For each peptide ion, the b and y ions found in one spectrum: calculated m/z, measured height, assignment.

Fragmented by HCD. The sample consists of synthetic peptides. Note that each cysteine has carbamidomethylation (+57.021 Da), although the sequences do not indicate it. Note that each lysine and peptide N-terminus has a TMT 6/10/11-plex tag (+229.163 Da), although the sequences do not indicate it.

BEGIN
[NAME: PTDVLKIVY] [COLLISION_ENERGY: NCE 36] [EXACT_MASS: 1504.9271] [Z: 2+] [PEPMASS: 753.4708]
428.271,"8.0" = b2
543.298,"81.0" = b3
556.858,"100.0" = b6^2
613.400,"95.0" = b7^2
642.366,"29.0" = b4
662.934,"80.0" = b8^2
751.492,"26.0" = y4
755.450,"33.0" = b5
864.576,"18.0" = y5
963.644,"40.0" = y6
1078.671,"7.0" = y7
1112.708,"2.0" = b6
1179.719,"7.0" = y8
END

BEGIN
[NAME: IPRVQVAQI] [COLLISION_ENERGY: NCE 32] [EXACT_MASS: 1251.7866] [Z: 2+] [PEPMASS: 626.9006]
132.102,"5.0" = y1
260.160,"13.0" = y2
331.198,"6.0" = y3
343.254,"79.0" = b1
348.242,"4.0" = b4^2
412.271,"9.0" = b5^2
430.266,"1.0" = y4
461.805,"9.0" = b6^2
497.324,"28.0" = b7^2
561.353,"100.0" = b8^2
596.408,"2.0" = b3
695.477,"1.0" = b4
823.535,"2.0" = b5
910.547,"48.0" = y8
922.604,"4.0" = b6
993.641,"9.0" = b7
1121.699,"2.0" = b8
END

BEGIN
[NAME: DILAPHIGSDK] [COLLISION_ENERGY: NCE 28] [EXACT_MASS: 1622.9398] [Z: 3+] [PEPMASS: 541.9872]
376.276,"19.2" = y1
438.761,"100.0" = b6^2
491.303,"7.7" = y2
491.780,"15.4" = y7^2
495.303,"26.9" = b7^2
523.813,"11.5" = b8^2
571.365,"7.7" = b3
578.335,"11.5" = y3
624.843,"3.8" = b10^2
635.356,"73.1" = y4
642.402,"42.3" = b4
739.455,"7.7" = b5
748.440,"26.9" = y5
876.514,"7.7" = b6
885.499,"3.8" = y6
END

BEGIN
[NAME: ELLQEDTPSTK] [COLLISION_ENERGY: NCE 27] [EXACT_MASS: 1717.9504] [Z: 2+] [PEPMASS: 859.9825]
359.213,"87.0" = b1
376.276,"43.0" = y1
472.297,"79.0" = b2
477.323,"21.0" = y2
564.355,"7.0" = y3
585.381,"73.0" = b3
661.408,"94.0" = y4
713.440,"37.0" = b4
762.456,"100.0" = y5
842.482,"30.0" = b5
877.483,"26.0" = y6
957.509,"64.0" = b6
1006.525,"18.0" = y7
1058.557,"22.0" = b7
1134.584,"20.0" = y8
1242.641,"2.0" = b9
1247.668,"10.0" = y9
1343.689,"2.0" = b10
1360.752,"6.0" = y10
END

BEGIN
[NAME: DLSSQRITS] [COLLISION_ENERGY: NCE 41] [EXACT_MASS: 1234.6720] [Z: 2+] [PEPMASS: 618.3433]
106.050,"2.0" = y1
207.098,"27.0" = y2
345.197,"93.0" = b1
458.281,"47.0" = b2
458.756,"100.0" = b6^2
476.283,"9.0" = y4
515.298,"10.0" = b7^2
545.313,"78.0" = b3
565.822,"19.0" = b8^2
604.341,"19.0" = y5
632.345,"54.0" = b4
691.373,"15.0" = y6
760.404,"41.0" = b5
778.405,"33.0" = y7
891.489,"91.0" = y8
END

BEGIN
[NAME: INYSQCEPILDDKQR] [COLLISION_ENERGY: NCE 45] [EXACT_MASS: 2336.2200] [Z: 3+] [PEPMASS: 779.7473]
175.119,"49.0" = y1
303.178,"11.0" = y2
330.721,"22.0" = y3^2
343.254,"59.0" = b1
388.235,"16.0" = y4^2
445.748,"1.0" = y5^2
457.297,"100.0" = b2
558.832,"1.0" = y7^2
607.359,"10.0" = y8^2
620.361,"61.0" = b3
660.435,"32.0" = y3
707.393,"44.0" = b4
775.462,"28.0" = y4
835.451,"28.0" = b5
890.489,"10.0" = y5
995.482,"9.0" = b6
1003.573,"11.0" = y6
1116.657,"5.0" = y7
1124.524,"11.0" = b7
1213.710,"22.0" = y8
1342.753,"2.0" = y9
1562.772,"1.0" = b11
END

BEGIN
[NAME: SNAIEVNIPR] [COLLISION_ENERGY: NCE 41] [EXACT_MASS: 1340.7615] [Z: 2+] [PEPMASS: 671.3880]
175.119,"28.0" = y1
272.172,"52.0" = y2
317.202,"19.0" = b1
385.256,"8.0" = y3
431.245,"25.0" = b2
499.299,"8.0" = y4
502.282,"68.0" = b3
598.367,"27.0" = y5
615.366,"43.0" = b4
727.410,"12.0" = y6
744.409,"100.0" = b5
840.494,"7.0" = y7
843.477,"33.0" = b6
911.531,"8.0" = y8
957.520,"39.0" = b7
1025.574,"10.0" = y9
1070.604,"3.0" = b8
END

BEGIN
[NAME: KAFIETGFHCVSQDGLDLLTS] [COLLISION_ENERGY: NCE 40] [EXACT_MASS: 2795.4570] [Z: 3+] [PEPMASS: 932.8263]
106.050,"2.0" = y1
207.098,"26.0" = y2
294.218,"5.0" = b1^2
329.736,"11.0" = b2^2
403.270,"19.0" = b3^2
459.812,"15.0" = b4^2
524.334,"32.0" = b5^2
574.858,"15.0" = b6^2
587.428,"22.0" = b1
603.368,"94.0" = b7^2
658.465,"14.0" = b2
676.903,"100.0" = b8^2
745.432,"54.0" = b9^2
805.534,"19.0" = b3
825.447,"30.0" = b10^2
874.982,"8.0" = b11^2
918.618,"12.0" = b4
1040.040,"6.0" = b14^2
1047.660,"22.0" = b5
1068.551,"6.0" = b15^2
1148.708,"7.0" = b6
1182.607,"4.0" = b17^2
1205.729,"19.0" = b7
1352.798,"31.0" = b8
END